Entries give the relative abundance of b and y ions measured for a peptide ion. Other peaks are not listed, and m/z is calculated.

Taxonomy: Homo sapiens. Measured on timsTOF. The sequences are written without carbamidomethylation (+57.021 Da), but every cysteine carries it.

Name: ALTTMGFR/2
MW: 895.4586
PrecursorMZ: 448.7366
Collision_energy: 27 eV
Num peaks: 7
322.187 17 y2+
379.209 29 y3+
510.249 44 y4+
611.297 57 y5+
712.345 100 y6+
722.354 21 b7+
825.429 16 y7+

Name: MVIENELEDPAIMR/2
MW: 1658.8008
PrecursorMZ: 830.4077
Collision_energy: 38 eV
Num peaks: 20
231.116 51 b2+
306.159 67 y2+
344.200 49 b3+
419.243 38 y3+
473.243 51 b4+
490.281 50 y4+
587.286 35 b5+
587.333 100 y5+
702.360 61 y6+
716.328 26 b6+
829.412 62 b7+
831.403 97 y7+
944.487 69 y8+
958.455 73 b8+
1073.482 63 b9+
1073.530 30 y9+
1170.535 48 b10+
1187.573 47 y10+
1241.572 23 b11+
1429.699 31 y12+

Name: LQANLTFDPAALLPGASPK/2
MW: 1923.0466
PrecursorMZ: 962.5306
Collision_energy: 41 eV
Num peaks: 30
242.150 20 b2+
244.166 13 y2+
313.187 17 b3+
331.198 12 y3+
402.235 5 y4+
427.230 6 b4+
459.256 14 y5+
540.314 47 b5+
556.309 100 y6+
641.362 16 b6+
669.393 27 y7+
782.477 11 y8+
788.430 7 b7+
853.514 11 y9+
903.457 11 b8+
924.551 6 y10+
1000.510 5 b9+
1021.604 24 y11+
1071.547 8 b10+
1136.631 17 y12+
1142.584 13 b11+
1255.668 15 b12+
1283.699 14 y13+
1368.752 15 b13+
1384.747 6 y14+
1497.831 5 y15+
1593.864 5 b16+
1611.874 8 y16+
1680.896 7 b17+
1682.911 7 y17+

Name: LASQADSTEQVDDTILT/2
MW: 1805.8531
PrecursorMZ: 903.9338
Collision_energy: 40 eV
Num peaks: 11
400.219 41 b4+
471.256 72 b5+
586.283 100 b6+
673.315 49 b7+
774.363 31 b8+
776.404 28 y7+
903.405 80 b9+
1031.464 28 b10+
1130.532 83 b11+
1407.649 59 y13+
1574.718 44 b15+

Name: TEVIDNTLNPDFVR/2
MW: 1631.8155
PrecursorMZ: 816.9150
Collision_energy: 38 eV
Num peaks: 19
231.098 36 b2+
274.187 35 y2+
330.166 66 b3+
421.256 46 y3+
443.250 65 b4+
536.283 21 y4+
558.277 25 b5+
633.336 84 y5+
672.320 41 b6+
747.378 100 y6+
773.368 33 b7+
860.462 29 y7+
886.452 34 b8+
961.510 34 y8+
1000.495 17 b9+
1075.553 44 y9+
1190.580 66 y10+
1303.664 30 y11+
1402.733 50 y12+

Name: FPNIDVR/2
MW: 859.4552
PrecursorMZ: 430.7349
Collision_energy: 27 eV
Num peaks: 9
245.128 18 b2+
274.187 30 y2+
359.171 28 b3+
389.214 27 y3+
472.255 20 b4+
502.298 76 y4+
587.282 7 b5+
616.341 100 y5+
713.394 67 y6+

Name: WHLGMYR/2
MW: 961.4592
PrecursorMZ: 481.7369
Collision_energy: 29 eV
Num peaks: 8
324.146 100 b2+
338.182 31 y2+
437.230 24 b3+
469.223 21 y3+
526.244 77 y4+
625.292 28 b5+
639.328 91 y5+
776.387 47 y6+

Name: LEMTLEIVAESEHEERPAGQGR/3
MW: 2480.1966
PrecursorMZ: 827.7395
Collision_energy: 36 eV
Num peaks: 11
371.209 93 y7++
588.306 57 b5+
717.349 49 b6+
741.340 100 y13++
826.393 77 y15++
830.433 34 b7+
870.454 25 y8+
882.935 53 y16++
929.501 74 b8+
947.456 34 y17++
1054.522 32 y19++